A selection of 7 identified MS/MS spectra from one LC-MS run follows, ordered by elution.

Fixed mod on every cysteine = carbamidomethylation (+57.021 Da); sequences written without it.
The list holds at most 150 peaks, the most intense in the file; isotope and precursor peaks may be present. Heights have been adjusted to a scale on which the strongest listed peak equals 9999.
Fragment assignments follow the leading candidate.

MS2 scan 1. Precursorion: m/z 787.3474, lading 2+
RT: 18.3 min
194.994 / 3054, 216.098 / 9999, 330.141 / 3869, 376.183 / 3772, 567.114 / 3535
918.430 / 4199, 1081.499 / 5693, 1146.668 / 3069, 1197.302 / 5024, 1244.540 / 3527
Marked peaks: y3 at 376.18 | y8 at 918.43 | y9 at 1081.50 | y10 at 1244.54 | b2 at 216.10 | b3 at 330.14
Best match: SQNYYNNNSLNDK
Confidence in the match: strong, 90%
Mods: none; Molecular formula: C65H96N20O26; Precursor mass error: -0.1 ppm

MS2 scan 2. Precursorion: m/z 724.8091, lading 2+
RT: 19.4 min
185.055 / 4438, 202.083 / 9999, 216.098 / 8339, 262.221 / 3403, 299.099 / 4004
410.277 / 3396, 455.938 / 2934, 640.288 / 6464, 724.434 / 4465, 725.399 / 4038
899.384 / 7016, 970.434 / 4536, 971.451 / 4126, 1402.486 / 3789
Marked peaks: y5 at 640.29 | y7 at 899.38 | y8 at 970.43 | b2 at 202.08 | b2-NH3 at 185.06 | b3-NH3 at 299.10 | int QS at 216.10
Best match: SNNYAMQSYENK
Confidence in the match: strong, 90%
Mods: none; Molecular formula: C60H89N17O23S; Precursor mass error: -0.1 ppm

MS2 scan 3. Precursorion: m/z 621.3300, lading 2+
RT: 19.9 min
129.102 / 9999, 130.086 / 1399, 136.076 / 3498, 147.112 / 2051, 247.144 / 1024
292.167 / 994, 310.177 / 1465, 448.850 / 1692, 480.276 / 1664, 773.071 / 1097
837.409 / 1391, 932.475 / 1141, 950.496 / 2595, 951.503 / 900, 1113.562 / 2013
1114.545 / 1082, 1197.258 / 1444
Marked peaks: y1 at 147.11 | y2 at 310.18 | y4 at 480.28 | y7 at 837.41 | y8 at 950.50 | y9 at 1113.56 | b2 at 292.17 | b8 at 932.48 | y1-H2O at 129.10 | y1-NH3 at 130.09 | immonium Y at 136.08 | y8 isotope at 951.50
Best match: KYINNEGLYK
Confidence in the match: very strong, 99%
Mods: none; Molecular formula: C57H88N14O17; Precursor mass error: +0.2 ppm

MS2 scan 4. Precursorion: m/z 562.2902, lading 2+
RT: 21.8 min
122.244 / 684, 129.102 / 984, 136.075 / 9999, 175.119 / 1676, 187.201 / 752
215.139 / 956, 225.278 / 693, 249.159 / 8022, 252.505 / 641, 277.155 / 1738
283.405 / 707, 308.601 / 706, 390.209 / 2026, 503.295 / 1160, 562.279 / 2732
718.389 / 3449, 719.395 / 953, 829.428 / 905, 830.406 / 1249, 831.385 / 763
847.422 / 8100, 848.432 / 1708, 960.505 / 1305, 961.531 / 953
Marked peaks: y1 at 175.12 | y3 at 390.21 | y4 at 503.30 | y6 at 718.39 | y7 at 847.42 | y8 at 960.51 | b2 at 277.16 | y7-H2O at 829.43 | y7-NH3 at 830.41 | a2 at 249.16 | int TI at 215.14 | immonium Y at 136.08 | y6 isotope at 719.40 | y7 isotope at 848.43
Best match: YLENTITNR
Confidence in the match: very strong, 99%
Mods: none; Molecular formula: C48H78N14O17; Precursor mass error: -1.0 ppm

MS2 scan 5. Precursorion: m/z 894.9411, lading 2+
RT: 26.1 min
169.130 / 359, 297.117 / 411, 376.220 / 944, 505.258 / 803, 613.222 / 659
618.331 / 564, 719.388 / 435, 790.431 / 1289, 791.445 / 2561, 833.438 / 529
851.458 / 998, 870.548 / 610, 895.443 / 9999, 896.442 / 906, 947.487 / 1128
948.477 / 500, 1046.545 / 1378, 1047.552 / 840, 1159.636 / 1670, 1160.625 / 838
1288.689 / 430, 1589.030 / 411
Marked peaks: y4 at 376.22 | y5 at 505.26 | y7 at 719.39 | y8 at 833.44 | y9 at 947.49 | y10 at 1046.55 | y11 at 1159.64 | y12 at 1288.69 | b7-NH3 at 613.22 | y10 isotope at 1047.55
Best match: GAGSNNEIVNNTLEGATK
Confidence in the match: strong, 90%
Mods: none; Molecular formula: C72H121N23O30; Precursor mass error: +1.5 ppm

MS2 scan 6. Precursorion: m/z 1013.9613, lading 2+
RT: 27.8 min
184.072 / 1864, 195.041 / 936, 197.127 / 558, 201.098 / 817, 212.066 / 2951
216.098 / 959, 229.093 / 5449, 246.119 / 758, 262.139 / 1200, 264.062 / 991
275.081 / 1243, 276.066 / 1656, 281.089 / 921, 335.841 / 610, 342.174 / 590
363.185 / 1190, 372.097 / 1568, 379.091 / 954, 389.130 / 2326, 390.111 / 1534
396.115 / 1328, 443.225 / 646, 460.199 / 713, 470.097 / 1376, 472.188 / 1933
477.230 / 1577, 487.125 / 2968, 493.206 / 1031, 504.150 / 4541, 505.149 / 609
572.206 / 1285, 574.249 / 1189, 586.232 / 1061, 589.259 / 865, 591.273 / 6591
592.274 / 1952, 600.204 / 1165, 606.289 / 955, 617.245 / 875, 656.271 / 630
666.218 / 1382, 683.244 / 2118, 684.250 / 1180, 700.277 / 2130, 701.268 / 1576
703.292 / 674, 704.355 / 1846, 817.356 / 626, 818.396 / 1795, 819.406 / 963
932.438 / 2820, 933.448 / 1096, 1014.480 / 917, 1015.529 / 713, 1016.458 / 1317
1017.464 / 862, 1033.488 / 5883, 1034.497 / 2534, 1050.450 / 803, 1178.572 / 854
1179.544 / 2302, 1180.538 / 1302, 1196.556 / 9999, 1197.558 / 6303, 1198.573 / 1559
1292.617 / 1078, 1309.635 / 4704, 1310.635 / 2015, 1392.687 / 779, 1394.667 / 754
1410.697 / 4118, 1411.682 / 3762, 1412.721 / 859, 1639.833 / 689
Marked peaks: y2 at 262.14 | y3 at 363.19 | y4 at 477.23 | y5 at 591.27 | y6 at 704.36 | y7 at 818.40 | y8 at 932.44 | y9 at 1033.49 | y10 at 1196.56 | y11 at 1309.64 | y12 at 1410.70 | b2 at 229.09 | b3 at 389.13 | b4 at 504.15 | y4-NH3 at 460.20 | y5-NH3 at 574.25 | y9-NH3 at 1016.46 | y11-NH3 at 1292.62 | y12-H2O at 1392.69 | b2-NH3 at 212.07 | b3-NH3 at 372.10 | b4-NH3 at 487.13 | b5-NH3 at 600.20 | b6-H2O at 700.28 | a2 at 201.10 | int TN at 216.10 | int NC at 275.08 | int CD at 276.07 | int NNI at 342.17 | int TNNI at 443.23 | int YTNN at 493.21 | b4 isotope at 505.15 | y5 isotope at 592.27 | y7 isotope at 819.41 | y8 isotope at 933.45 | y9-NH3 isotope at 1017.46 | y9 isotope at 1034.50 | y10 isotope at 1197.56 | y11 isotope at 1310.64
Best match: NNCDLTIYTNNINNTDK
Confidence in the match: very strong, 99%
Mods: only the fixed ones; Molecular formula: C82H131N25O33S; Precursor mass error: +0.9 ppm

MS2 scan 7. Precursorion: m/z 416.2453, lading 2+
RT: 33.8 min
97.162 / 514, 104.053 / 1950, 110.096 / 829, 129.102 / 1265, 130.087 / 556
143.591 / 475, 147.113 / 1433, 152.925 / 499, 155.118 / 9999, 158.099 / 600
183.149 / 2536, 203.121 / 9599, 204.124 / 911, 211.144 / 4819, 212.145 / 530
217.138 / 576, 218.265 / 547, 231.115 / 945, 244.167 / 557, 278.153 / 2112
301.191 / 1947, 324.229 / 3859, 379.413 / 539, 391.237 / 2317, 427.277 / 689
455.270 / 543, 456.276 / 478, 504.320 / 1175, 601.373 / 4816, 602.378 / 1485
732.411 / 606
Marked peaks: y1 at 147.11 | y2 at 278.15 | y3 at 391.24 | y4 at 504.32 | y5 at 601.37 | y5^2+ at 301.19 | y6 at 732.41 | b2 at 231.12 | y1-H2O at 129.10 | y1-NH3 at 130.09 | a2 at 203.12 | int PL-CO at 183.15 | int PL at 211.14 | int PLL at 324.23 | int MPLL at 455.27 | immonium M at 104.05 | a2 isotope at 204.12 | int PL isotope at 212.15 | y5 isotope at 602.38
Best match: VMPLLMK
Confidence in the match: very strong, 99%
Mods: none; Molecular formula: C38H70N8O8S2; Precursor mass error: +0.3 ppm

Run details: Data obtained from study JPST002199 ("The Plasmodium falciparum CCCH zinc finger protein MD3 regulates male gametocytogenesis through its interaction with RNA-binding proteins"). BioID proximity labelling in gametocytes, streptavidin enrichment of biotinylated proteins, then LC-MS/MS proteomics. Sample conditions: organism: Plasmodium falciparum. Digestion of the proteins employed trypsin. Fragmentation type: HCD.